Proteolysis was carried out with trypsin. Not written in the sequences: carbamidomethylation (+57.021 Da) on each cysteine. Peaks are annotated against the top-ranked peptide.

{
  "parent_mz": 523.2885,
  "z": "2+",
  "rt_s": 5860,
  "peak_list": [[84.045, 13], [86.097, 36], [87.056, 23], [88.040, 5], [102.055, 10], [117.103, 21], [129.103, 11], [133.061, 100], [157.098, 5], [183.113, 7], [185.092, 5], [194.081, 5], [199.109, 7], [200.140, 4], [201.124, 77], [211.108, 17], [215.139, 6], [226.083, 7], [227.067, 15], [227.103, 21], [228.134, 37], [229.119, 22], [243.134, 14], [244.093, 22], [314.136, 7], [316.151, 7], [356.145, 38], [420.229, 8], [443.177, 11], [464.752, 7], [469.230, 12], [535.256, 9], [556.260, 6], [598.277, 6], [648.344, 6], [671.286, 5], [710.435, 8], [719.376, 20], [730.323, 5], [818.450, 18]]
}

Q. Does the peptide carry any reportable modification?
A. None to report.

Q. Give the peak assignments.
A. 420.229 (y3 +CLK); 535.256 (y4 +D); 648.344 (y5 +L); 719.376 (y6 +A); 818.450 (y7 +V); 228.134 (b2 +VQ); 129.103 (y1-H2O); 464.752 (y8-H2O²⁺); 211.108 (b2-NH3); 200.140 (a2); 84.045 (Imm-Q-NH3); 86.097 (Imm-L/I); 88.040 (Imm-D)

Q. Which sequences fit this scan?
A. VQVALDCLK
Match probability: 0.99

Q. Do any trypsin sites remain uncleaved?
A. It has none.

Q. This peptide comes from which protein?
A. CagY protein (cagY, E0WIK7, Helicobacter pylori), residues 639 to 647 (other genes whose proteins hold it: 38).

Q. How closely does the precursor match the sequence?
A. The calculated m/z is 523.2892, so the error is -1.3 ppm.

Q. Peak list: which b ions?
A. b2.